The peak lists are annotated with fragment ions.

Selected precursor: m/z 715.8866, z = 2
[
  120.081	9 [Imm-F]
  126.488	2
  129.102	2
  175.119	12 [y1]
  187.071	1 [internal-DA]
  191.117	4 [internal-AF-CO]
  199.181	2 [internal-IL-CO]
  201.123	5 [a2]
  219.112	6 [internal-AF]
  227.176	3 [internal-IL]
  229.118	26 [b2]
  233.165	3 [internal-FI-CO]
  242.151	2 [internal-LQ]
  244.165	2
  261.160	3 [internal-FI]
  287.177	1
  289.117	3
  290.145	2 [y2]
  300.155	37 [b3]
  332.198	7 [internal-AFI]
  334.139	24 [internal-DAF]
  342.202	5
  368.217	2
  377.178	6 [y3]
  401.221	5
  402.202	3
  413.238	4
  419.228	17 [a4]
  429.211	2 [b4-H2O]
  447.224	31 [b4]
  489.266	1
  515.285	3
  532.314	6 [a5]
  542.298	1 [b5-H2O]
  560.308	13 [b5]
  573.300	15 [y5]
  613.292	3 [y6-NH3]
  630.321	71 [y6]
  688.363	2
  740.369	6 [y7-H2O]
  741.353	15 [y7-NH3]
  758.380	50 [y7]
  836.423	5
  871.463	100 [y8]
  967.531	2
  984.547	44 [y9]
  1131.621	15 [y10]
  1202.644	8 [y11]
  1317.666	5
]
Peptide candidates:
* IDAFILQGPVSDR - 99%
Chemical formula: C64H103N17O20 | Calculated mass: 1429.7565 Da | Precursor mass error: +1.5 ppm | Explained intensity: 92% | Cleavages seen: 10 of 12 | Taxon: Sordaria macrospora

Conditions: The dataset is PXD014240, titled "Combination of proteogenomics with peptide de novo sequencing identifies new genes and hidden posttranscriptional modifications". The sample comes from Sordaria macrospora. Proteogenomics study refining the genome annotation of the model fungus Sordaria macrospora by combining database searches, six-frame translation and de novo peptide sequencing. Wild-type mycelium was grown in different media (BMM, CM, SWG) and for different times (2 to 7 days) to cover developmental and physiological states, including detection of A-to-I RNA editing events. Sample details: strain: R19027 (wild type); genotype: wild type; genome: PRJNA391581; material: mycelium; time: 7 days; medium: BMM liquid medium; method: trypsin digestion, pH 8. Enzyme: trypsin.